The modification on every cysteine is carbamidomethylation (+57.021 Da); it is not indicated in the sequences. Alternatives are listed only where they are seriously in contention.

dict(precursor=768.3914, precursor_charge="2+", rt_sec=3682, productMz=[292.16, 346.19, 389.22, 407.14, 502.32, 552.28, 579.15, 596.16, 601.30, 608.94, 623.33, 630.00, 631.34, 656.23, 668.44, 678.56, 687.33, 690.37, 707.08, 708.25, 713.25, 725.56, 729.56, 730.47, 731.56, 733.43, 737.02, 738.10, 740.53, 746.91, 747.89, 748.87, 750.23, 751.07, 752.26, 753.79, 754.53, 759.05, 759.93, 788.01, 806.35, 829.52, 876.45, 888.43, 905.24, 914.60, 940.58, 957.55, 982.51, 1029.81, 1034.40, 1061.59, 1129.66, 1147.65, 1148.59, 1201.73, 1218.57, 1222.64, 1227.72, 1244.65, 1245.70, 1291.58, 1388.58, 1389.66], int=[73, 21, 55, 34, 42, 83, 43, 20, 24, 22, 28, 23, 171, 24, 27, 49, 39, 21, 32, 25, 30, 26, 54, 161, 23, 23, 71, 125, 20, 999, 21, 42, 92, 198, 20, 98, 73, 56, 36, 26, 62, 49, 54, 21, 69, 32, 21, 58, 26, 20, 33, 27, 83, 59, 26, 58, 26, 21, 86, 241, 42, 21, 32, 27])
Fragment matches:
292.16  b2
407.14  b3
502.32  y4
579.15  b5
631.34  y5
730.47  y6
731.56  y6 isotope
806.35  b7
829.52  y7
888.43  b8-NH3
940.58  y8-NH3
957.55  y8
1034.40  b9
1129.66  y10
1147.65  b10
1148.59  b10 isotope
1218.57  b11
1227.72  y11-NH3
1244.65  y11
1245.70  y11 isotope
1389.66  b12
Peptide: YQDGDQVVEIAK[+43.0058]K
Confidence: 90%
PTMs: carbamylation on K12
Formula: C66H106N18O24
Theoretical neutral mass: 1534.7627 Da
Precursor mass error: +3.6 ppm
Bond coverage: 10 of 12
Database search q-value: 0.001
Source protein: Uncharacterized protein YqjE (yqjE, P54542)
Position in protein: 291-303
Taxon: Bacillus subtilis
Precursor neutral mass: 1534.768 Da
Order taken from the database: Y1-Q2, G4-D5

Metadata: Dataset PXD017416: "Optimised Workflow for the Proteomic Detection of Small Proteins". The specimen is from Bacillus subtilis subsp. subtilis str. 168. Sample details: strain: 168 trp+; material: cells; extract: Lys-C digest; method: LTQ Orbitrap Elite, CID. For these spectra the fragmentation method was CID. MS2 resolution: low (0.5 m/z tolerance).